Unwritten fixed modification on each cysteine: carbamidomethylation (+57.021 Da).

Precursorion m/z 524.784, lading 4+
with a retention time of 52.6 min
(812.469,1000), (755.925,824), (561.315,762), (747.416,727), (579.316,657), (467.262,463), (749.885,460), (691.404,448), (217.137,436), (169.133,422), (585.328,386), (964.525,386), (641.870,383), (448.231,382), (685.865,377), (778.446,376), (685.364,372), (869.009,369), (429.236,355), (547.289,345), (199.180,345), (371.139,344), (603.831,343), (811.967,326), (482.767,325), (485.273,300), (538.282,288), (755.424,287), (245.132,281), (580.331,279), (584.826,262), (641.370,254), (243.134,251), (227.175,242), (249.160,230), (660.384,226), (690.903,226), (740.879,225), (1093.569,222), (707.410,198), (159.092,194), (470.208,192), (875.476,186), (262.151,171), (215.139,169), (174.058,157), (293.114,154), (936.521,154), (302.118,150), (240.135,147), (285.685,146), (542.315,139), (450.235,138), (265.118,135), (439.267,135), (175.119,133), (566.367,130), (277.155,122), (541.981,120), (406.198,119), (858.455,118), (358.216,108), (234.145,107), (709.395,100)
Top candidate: EKNILEYLEWAKPFTSK
Confidence in the match: 0.99
Close rivals: -
Mods: none | Calculated mass: 2095.0990 Da | Matched intensity: 31% | Bond coverage: 10 of 16 | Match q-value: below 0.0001 | Protein: Serine/threonine-protein kinase MRCK alpha (CDC42BPA, Q5VT25) | Protein positions: 50-66 | Protein's organism: Homo sapiens | Observed mass: 2095.107 Da | Residues the ladder does not order: E1-I4, P13-T15, S16-K17
Annotated peaks:
234.145  y2
240.135  b2-H2O
406.198  internal LEY
467.262  b4-H2O
482.767  y8(2+)
485.273  b4
538.282  y9-H2O(2+)
547.289  y9(2+)
579.316  y5
603.831  y10(2+)
685.364  y11(2+)
685.865  y11(2+)+i
707.410  y6
709.395  b6-H2O
740.879  y12-H2O(2+)
749.885  y12(2+)
778.446  y7
964.525  y8
1093.569  y9

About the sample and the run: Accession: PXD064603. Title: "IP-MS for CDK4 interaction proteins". The sample was prepared from Homo sapiens. Conditions of this sample: strain: HEK-293T; material: cells; genotype: Flag empty vector; treatment: anti-Flag immunoprecipitation; time: 48 h after transfection; extract: Flag M2-agarose pull-down, SDS-PAGE. Enzymatic digestion was performed using trypsin. The measurements used Orbitrap Fusion Lumos as the mass spectrometer and HCD for fragmentation.